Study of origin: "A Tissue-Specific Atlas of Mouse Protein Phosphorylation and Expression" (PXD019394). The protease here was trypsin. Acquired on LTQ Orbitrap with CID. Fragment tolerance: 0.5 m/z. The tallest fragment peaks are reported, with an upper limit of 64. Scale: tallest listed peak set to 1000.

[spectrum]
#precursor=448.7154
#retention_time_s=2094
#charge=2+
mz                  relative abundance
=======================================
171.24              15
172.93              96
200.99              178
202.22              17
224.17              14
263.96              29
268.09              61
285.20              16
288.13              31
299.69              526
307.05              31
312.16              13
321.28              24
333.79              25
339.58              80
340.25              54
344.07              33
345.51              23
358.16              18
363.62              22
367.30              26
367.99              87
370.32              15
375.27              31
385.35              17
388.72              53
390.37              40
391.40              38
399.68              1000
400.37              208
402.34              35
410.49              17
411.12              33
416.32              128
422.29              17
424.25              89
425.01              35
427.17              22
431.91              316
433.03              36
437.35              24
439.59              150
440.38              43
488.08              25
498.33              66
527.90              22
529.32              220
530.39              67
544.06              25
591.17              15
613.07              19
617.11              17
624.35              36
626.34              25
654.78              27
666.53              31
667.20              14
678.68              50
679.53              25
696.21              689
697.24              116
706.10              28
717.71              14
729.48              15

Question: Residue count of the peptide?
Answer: Peptide length = 8 residues.

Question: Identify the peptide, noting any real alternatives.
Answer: SLS(ph)PGSIR (prob. 0.98)

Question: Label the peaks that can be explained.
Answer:
a(2): 172.93
b(2): 200.99
y(2): 288.13
y(6)-98^2: 299.69
b(3): 367.99
y(3): 375.27
prec-98^2: 399.68
b(5)-98: 424.25
prec-18^2: 439.59
y(5): 529.32
y(5)+i: 530.39
b(7)-98: 624.35
y(6): 696.21
y(6)+i: 697.24